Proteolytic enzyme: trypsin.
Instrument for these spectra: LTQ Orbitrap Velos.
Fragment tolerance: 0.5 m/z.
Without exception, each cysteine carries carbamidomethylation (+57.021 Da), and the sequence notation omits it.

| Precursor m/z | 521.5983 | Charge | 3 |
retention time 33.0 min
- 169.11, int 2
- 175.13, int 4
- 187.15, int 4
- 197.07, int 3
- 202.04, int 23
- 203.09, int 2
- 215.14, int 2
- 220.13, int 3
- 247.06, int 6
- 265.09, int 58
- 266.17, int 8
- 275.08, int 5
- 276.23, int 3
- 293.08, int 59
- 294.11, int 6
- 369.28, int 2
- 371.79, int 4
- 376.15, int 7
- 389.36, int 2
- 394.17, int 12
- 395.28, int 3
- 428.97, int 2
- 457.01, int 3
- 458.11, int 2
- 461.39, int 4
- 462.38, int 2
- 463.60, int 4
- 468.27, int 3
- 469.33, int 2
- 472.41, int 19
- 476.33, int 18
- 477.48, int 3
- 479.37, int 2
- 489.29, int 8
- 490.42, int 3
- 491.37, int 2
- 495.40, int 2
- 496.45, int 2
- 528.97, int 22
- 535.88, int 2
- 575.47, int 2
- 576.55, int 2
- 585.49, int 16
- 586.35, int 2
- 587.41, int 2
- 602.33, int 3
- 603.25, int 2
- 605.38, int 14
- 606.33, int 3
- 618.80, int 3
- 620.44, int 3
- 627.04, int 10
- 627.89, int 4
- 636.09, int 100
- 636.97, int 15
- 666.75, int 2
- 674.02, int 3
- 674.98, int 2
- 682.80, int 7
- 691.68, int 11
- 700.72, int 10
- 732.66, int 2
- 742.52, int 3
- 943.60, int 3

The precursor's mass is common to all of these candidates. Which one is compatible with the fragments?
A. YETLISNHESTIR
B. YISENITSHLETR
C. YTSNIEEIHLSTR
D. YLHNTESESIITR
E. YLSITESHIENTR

It's A: YETLISNHESTIR.

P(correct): 99%
Annotated peaks:
y1: 175.13
a2: 265.09
b2-H2O: 275.08
b2: 293.08
y6^2: 371.79
b3-H2O: 376.15
y3: 389.36
b3: 394.17
b3 iso1: 395.28
y8^2: 472.41
y4: 476.33
y4 iso1: 477.48
b4-H2O: 489.29
b4-H2O iso1: 490.42
y9^2: 528.97
y10^2: 585.49
b5-H2O: 602.33
y5: 605.38
y5 iso1: 606.33
b5: 620.44
y11-H2O^2: 627.04
y11^2: 636.09
y12-H2O^2 or y12-NH3^2: 691.68
y12^2: 700.72
y6: 742.52
y8: 943.60